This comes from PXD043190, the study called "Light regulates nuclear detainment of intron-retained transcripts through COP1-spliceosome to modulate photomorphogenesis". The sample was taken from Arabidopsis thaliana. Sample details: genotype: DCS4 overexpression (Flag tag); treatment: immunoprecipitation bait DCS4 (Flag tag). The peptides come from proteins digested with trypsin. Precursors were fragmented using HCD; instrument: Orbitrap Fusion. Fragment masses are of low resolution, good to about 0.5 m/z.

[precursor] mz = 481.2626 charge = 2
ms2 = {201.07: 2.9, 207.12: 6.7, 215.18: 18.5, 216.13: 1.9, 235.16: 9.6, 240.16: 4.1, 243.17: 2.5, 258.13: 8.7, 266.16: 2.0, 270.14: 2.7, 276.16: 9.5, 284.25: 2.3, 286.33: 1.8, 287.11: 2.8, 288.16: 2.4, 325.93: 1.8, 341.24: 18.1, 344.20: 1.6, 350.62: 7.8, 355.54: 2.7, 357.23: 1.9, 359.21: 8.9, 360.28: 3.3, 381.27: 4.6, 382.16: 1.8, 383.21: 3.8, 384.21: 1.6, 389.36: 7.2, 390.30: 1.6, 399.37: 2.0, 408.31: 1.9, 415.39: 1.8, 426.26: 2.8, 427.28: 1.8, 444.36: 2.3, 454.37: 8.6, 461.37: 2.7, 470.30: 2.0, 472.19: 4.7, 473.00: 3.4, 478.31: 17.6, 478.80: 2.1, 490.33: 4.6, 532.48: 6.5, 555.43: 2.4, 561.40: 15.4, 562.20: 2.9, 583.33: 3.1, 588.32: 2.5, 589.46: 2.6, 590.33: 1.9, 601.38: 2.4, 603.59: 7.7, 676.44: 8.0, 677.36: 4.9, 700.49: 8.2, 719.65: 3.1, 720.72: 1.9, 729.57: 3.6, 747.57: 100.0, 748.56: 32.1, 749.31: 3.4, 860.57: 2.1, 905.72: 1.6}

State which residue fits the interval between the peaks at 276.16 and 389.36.
A residue mass of 113.08, that of leucine or isoleucine (L/I), matches the observed gap of 113.20.

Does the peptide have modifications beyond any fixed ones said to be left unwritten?
No modification to report.

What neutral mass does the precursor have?
Using (m/z − 1.00728) × 2, the mass is 960.511 Da.

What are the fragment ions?
  276.16 y2 +EK
  389.36 y3 +I
  490.33 y4 +T
  561.40 y5 +A
  676.44 y6 +D
  747.57 y7 +A
  860.57 y8 +I
  215.18 b2 +TI
  383.21 b4-H2O
  454.37 b5-H2O
  258.13 y2-H2O or a3
  390.30 y3 iso1
  562.20 y5 iso1
  748.56 y7 iso1

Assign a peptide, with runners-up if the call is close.
TIADATIEK [very strong, 99%]